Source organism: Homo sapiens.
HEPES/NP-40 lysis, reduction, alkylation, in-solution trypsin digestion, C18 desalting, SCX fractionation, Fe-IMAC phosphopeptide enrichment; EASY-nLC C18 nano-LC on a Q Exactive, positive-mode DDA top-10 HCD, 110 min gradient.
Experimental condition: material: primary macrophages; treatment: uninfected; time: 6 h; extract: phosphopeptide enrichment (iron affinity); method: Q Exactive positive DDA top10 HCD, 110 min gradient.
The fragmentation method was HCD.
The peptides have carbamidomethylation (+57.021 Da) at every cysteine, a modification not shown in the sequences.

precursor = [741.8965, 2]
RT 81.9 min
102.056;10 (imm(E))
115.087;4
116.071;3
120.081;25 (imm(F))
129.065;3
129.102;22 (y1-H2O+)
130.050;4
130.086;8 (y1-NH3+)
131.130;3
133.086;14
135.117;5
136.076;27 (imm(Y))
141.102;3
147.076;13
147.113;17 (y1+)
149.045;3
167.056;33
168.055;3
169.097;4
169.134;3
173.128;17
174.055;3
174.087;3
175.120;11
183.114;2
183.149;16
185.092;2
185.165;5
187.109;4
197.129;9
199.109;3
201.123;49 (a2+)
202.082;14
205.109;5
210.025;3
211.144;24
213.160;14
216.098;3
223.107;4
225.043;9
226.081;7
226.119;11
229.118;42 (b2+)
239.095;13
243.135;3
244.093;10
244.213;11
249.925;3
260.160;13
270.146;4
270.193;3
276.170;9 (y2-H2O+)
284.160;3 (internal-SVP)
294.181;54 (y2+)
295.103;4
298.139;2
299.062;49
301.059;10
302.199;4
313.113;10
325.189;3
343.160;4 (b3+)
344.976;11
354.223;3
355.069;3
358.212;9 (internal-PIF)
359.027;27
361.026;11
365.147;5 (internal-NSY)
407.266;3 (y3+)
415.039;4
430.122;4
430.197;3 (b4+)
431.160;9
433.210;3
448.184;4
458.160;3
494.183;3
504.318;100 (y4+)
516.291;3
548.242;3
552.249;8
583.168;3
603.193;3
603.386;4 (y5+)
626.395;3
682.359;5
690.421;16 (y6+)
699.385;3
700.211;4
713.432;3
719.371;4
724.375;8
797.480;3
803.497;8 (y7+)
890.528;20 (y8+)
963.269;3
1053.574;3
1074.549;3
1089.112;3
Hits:
* VENSYSISVPIFK, confident
Modifications: none; Monoisotopic mass: 1481.7766 Da; Error: +1.2 ppm; Explained intensity: 44%; Cleavages seen: 11 of 12; Source protein: Vigilin (HDLBP, Q00341); Location: 578-590; Protein's organism: Homo sapiens; Observed mass: 1481.778 Da